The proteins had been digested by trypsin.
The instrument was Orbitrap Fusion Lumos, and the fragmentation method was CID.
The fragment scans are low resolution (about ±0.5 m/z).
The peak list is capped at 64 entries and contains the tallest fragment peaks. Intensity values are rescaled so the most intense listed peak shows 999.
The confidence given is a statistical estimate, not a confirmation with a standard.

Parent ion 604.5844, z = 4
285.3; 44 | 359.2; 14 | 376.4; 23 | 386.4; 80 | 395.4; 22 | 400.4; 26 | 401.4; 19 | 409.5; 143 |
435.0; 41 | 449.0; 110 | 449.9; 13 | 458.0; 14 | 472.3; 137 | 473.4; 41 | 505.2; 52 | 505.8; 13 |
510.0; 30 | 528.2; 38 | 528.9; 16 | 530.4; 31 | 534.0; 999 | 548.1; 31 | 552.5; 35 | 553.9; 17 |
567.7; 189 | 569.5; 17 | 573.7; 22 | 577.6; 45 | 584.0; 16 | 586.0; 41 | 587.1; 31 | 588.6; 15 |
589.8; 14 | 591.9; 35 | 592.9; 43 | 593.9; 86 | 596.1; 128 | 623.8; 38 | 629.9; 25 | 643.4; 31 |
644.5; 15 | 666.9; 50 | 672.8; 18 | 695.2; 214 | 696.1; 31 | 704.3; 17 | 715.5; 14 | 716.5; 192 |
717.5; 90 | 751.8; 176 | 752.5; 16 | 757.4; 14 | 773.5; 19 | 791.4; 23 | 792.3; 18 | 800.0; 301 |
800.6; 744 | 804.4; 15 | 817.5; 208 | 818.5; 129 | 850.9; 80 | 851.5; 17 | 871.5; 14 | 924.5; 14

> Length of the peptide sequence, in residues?
Number of residues: 18.

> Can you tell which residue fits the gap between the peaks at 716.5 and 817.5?
Gap 101.0: threonine (T), residue mass 101.0.

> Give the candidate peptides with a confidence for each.
[TMT6plex]-ELPFTPLGWHHNNLELLR (confidence 99%)

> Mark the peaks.
* 534.0 = y13^3+
* 800.0 = y13^2+
* 695.2 = y11^2+
* 817.5 = b5
* 716.5 = b4
* 567.7 = y14^3+
* 751.8 = y12^2+
* 409.5 = b5^2+
* 472.3 = b2
* 818.5 = b5 iso1
* 717.5 = b4 iso1
* 473.4 = b2 iso1
* 643.4 = y5
* 530.4 = y4
* 644.5 = y5 iso1

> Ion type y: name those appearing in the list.
y4, y5, y11, y12, y13 and y14.

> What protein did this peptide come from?
1-phosphatidylinositol 3-phosphate 5-kinase (PIKFYVE, Q9Y2I7), residues 579 to 596.

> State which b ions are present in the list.
b2, b4 and b5.